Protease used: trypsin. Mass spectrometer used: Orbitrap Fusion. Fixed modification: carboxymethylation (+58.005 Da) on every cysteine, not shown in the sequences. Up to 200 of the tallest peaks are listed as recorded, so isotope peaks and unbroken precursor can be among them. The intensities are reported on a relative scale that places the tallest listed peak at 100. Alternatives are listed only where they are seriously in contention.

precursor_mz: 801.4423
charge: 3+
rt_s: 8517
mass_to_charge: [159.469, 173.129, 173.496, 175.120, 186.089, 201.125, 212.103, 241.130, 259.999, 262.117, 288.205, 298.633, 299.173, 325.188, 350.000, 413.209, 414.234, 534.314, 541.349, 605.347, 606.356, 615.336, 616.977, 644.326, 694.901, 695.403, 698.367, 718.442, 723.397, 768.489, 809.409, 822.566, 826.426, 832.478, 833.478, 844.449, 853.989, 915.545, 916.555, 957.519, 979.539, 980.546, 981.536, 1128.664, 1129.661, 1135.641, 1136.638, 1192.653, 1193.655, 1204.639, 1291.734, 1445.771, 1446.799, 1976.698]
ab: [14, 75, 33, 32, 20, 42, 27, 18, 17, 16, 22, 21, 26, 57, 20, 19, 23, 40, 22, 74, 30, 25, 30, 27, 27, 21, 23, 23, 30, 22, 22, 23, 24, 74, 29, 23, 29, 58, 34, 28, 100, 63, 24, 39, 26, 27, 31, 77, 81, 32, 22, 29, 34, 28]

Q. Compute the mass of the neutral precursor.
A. 2401.305 Da, which is the difference m/z − 1.00728 multiplied by 3.

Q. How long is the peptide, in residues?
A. 23 residues in total.

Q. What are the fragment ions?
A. 175.120 -> y1; 288.205 -> y2; 534.314 -> y4; 605.347 -> y5; 718.442 -> y6; 832.478 -> y7; 979.539 -> y8; 1135.641 -> y10; 1192.653 -> y11; 1291.734 -> y12; 694.901 -> y13^2; 1445.771 -> y14; 723.397 -> y14^2; 201.125 -> b2; 615.336 -> b6; 844.449 -> b8; 957.519 -> b9; 541.349 -> y5-CH4SO; 915.545 -> y8-CH4SO; 1128.664 -> y11-CH4SO; 698.367 -> b7-H2O; 826.426 -> b8-H2O; 1193.655 -> b12-NH3; 173.129 -> a2; 299.173 -> internal-QLG; 606.356 -> y5 isotope; 695.403 -> y13^2 isotope; 833.478 -> y7 isotope; 916.555 -> y8-CH4SO isotope; 980.546 -> y8 isotope; 1129.661 -> y11-CH4SO isotope; 1136.638 -> y10 isotope

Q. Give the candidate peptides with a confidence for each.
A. SLITEATQLGPVGGVFNLAM[Oxidation]VLR [99%]

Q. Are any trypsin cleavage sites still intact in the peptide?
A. There are none.

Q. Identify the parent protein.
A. Fatty acid synthase (A0A4X1U8L3), residues 1982 to 2004 (other genes whose proteins hold it: 8).

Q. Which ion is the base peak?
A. It is y8 at m/z 979.539: the last 8 residues (FNLAMVLR), charge 1+.